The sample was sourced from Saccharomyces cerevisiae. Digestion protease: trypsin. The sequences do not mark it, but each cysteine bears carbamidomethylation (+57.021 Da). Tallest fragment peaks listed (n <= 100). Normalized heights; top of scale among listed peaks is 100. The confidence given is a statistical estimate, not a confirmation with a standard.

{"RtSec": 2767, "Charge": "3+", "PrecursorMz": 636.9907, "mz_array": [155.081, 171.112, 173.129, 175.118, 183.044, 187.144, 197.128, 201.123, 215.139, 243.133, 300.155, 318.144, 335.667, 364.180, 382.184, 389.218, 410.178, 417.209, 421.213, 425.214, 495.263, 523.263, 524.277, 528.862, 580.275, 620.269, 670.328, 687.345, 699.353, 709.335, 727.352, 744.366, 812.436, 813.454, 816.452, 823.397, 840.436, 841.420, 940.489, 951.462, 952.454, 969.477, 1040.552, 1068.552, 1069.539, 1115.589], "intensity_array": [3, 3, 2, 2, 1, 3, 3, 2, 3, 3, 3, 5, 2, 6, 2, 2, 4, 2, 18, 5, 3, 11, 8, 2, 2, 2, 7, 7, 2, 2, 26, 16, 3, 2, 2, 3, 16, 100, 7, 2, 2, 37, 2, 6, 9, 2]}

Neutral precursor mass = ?
From (m/z − 1.00728) × 3 we get 1907.950 Da.

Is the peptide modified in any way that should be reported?
No.

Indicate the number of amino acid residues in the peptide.
17 residues.

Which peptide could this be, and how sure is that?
{"HGSQLFGLEVPGYVYSR": 0.99}

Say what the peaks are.
mz,ion
175.118,y1
425.214,y3
524.277,y4
687.345,y5
744.366,y6
841.420,y7
421.213,y7^2
940.489,y8
1069.539,y9
410.178,b4
523.263,b5
670.328,b6
335.667,b6^2
727.352,b7
364.180,b7^2
840.436,b8
969.477,b9
1068.552,b10
709.335,b7-18
951.462,b9-18
952.454,b9-17
382.184,a4
699.353,a7
812.436,a8
1040.552,a10
155.081,internal-PG
171.112,internal-GL
197.128,internal-VP
215.139,internal-LE-28
243.133,internal-LE
300.155,internal-GLE
318.144,internal-PGY
389.218,internal-QLF
580.275,internal-PGYVY

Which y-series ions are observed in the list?
y1, y3, y4, y5, y6, y7, y8 and y9.

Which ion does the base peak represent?
The annotation at m/z 841.420 is y7, which stands for the last 7 residues (PGYVYSR), charge 1+.

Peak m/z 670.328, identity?
The signal at m/z 670.328 corresponds to b6, namely the first 6 residues (HGSQLF), charge 1+.